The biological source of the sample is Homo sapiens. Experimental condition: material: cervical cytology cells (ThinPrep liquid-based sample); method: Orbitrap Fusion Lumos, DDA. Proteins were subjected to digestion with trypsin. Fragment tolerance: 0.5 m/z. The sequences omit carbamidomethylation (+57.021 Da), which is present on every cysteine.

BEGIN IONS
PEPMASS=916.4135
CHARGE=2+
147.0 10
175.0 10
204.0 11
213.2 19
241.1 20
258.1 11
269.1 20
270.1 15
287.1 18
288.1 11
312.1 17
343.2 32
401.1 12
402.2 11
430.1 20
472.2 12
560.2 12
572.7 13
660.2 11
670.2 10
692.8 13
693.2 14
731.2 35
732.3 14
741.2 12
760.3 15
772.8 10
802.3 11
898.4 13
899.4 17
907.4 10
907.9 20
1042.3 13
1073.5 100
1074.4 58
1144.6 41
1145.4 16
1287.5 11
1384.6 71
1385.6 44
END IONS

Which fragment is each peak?
147.0 (y1) | 343.2 (y3) | 760.3 (y6) | 1073.5 (y9) | 1144.6 (y10) | 572.7 (y10^2+) | 1287.5 (y11) | 1384.6 (y12) | 692.8 (y12^2+) | 772.8 (y13^2+) | 288.1 (b3) | 430.1 (b4-H2O) | 670.2 (b6-H2O) | 741.2 (b7-H2O) | 660.2 (a6) | 731.2 (a7) | 907.4 (parent-H2O^2+) | 1074.4 (y9 isotope) | 1145.4 (y10 isotope) | 1385.6 (y12 isotope)

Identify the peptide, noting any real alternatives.
EGTCPE[Methyl]APTDECKPVK, 0.90

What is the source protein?
Serotransferrin (TF, P02787), residues 347 to 362.